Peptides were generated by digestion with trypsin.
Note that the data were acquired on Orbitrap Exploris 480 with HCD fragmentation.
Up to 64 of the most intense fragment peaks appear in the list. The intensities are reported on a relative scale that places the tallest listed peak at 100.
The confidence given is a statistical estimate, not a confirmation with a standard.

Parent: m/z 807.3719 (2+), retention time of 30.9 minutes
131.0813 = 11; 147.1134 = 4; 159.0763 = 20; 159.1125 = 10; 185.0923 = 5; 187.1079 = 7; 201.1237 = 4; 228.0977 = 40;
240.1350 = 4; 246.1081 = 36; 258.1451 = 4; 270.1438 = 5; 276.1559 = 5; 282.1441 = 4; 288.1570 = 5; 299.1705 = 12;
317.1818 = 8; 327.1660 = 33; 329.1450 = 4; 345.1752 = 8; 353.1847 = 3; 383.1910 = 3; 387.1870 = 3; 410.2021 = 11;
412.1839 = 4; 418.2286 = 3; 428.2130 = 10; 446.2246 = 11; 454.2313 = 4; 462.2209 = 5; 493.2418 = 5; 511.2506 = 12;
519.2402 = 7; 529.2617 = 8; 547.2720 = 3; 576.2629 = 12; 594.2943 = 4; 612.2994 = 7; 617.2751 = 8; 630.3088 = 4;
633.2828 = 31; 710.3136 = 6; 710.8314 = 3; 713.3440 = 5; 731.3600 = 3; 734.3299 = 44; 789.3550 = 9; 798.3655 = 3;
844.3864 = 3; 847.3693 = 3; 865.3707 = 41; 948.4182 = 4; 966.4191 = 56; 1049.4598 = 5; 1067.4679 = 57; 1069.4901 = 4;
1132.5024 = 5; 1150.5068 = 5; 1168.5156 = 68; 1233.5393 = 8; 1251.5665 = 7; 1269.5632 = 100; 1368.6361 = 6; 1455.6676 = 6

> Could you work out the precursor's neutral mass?
Result 1612.729 Da; calc: (m/z − 1.00728) × 2.

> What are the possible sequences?
SASVTTTTMTGGGGEEK (99%)

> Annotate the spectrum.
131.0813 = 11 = a2; 147.1134 = 4 = y1; 159.0763 = 20 = b2; 159.1125 = 10 = SV-CO internal; 185.0923 = 5 = none; 187.1079 = 7 = SV internal; 201.1237 = 4 = VT internal; 228.0977 = 40 = b3-H2O;
240.1350 = 4 = none; 246.1081 = 36 = b3; 258.1451 = 4 = y2-H2O; 270.1438 = 5 = SVT-H2O internal; 276.1559 = 5 = y2; 282.1441 = 4 = none; 288.1570 = 5 = SVT internal; 299.1705 = 12 = none;
317.1818 = 8 = a4; 327.1660 = 33 = b4-H2O; 329.1450 = 4 = none; 345.1752 = 8 = b4; 353.1847 = 3 = none; 383.1910 = 3 = none; 387.1870 = 3 = y3-H2O; 410.2021 = 11 = none;
412.1839 = 4 = none; 418.2286 = 3 = a5; 428.2130 = 10 = b5-H2O; 446.2246 = 11 = b5; 454.2313 = 4 = none; 462.2209 = 5 = y4; 493.2418 = 5 = none; 511.2506 = 12 = none;
519.2402 = 7 = y5; 529.2617 = 8 = b6-H2O; 547.2720 = 3 = b6; 576.2629 = 12 = y6; 594.2943 = 4 = none; 612.2994 = 7 = none; 617.2751 = 8 = none; 630.3088 = 4 = b7-H2O;
633.2828 = 31 = y7; 710.3136 = 6 = none; 710.8314 = 3 = none; 713.3440 = 5 = none; 731.3600 = 3 = b8-H2O; 734.3299 = 44 = y8; 789.3550 = 9 = none; 798.3655 = 3 = prec-H2O++;
844.3864 = 3 = none; 847.3693 = 3 = y9-H2O; 865.3707 = 41 = y9; 948.4182 = 4 = y10-H2O; 966.4191 = 56 = y10; 1049.4598 = 5 = y11-H2O; 1067.4679 = 57 = y11; 1069.4901 = 4 = none;
1132.5024 = 5 = none; 1150.5068 = 5 = y12-H2O; 1168.5156 = 68 = y12; 1233.5393 = 8 = none; 1251.5665 = 7 = none; 1269.5632 = 100 = y13; 1368.6361 = 6 = y14; 1455.6676 = 6 = y15

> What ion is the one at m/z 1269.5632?
The ion observed at m/z 1269.5632 is y13. It represents the last 13 residues (TTTTMTGGGGEEK), charge 1+.

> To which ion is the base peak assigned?
m/z 1269.5632 corresponds to y13, i.e. the last 13 residues (TTTTMTGGGGEEK), charge 1+.

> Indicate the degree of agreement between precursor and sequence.
Expected m/z 807.3698; deviation +2.6 ppm.

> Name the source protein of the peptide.
Aminoacyl tRNA synthetase complex-interacting multifunctional protein 1 (Aimp1, Q4G079), residues 114 to 130.